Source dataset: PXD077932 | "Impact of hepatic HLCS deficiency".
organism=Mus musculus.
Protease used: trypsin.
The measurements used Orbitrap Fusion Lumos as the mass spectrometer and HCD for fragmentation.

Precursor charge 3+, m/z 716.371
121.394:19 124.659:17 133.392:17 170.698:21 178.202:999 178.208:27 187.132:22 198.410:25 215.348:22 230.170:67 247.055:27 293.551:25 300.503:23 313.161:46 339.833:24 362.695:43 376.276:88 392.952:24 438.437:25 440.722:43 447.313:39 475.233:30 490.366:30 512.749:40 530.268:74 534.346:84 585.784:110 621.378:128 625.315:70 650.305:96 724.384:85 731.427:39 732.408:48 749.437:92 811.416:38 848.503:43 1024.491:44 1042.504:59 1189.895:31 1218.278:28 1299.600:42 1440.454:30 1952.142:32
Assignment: [+229.1629]-EHEVSSSGQEVQSSAK[+229.1629] [very high, 99%]
Formula: C83[13C]8H149N23[15N]2O34 | Intensity explained: 46% | Bond coverage: 11 of 15 | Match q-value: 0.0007 | Measured neutral mass: 2146.091 Da | Cleavage: one end was not made by the enzyme
Annotated peaks: whole tag at 230.170, b3++ at 313.161, b4++ at 362.695, y1 at 376.276, b6-H2O++ at 440.722, y2 at 447.313, b8-H2O++ at 512.749, y3 at 534.346, b9++ at 585.784, y4 at 621.378, b3 at 625.315, b10++ at 650.305, b4 at 724.384, y5-H2O at 731.427, y5-NH3 at 732.408, y5 at 749.437, b5 at 811.416, y6 at 848.503, b8-H2O at 1024.491, b8 at 1042.504, b10 at 1299.600